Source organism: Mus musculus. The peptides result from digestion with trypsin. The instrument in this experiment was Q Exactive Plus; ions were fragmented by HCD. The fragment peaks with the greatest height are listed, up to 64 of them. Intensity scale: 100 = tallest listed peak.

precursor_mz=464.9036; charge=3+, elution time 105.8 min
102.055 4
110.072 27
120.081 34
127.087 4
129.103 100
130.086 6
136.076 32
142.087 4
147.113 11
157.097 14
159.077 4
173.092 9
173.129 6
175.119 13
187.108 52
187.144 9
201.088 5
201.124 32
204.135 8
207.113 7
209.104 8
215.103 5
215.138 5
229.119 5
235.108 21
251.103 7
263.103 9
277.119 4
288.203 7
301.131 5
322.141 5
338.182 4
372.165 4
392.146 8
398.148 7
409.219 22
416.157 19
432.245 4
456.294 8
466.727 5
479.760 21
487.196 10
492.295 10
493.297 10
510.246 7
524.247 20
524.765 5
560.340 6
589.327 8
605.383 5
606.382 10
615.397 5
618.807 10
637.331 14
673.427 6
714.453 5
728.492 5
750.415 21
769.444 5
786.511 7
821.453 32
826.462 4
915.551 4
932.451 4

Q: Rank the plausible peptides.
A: GVDYHALLDAYR [0.99]

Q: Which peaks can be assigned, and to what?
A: {"110.072": "immonium H", "129.103": "a2", "136.076": "immonium Y", "157.097": "b2", "175.119": "y1", "201.124": "internal LD-CO", "207.113": "internal AY-CO", "209.104": "internal HA", "229.119": "internal LD", "235.108": "internal AY", "301.131": "internal YH", "338.182": "y2", "372.165": "internal YHA", "409.219": "y3", "416.157": "internal DYH", "479.760": "y8 2+", "487.196": "internal DYHA", "524.247": "y4", "618.807": "y10 2+", "637.331": "y5", "750.415": "y6", "821.453": "y7"}
Likely co-fragmented peptide: DVDFELIKVEGK, 3+, precursor 464.59. Ions: y1 147.113, y2 204.135, b2 215.103, y4 432.245, y5 560.340, y6 673.427, y7 786.511, y8 915.551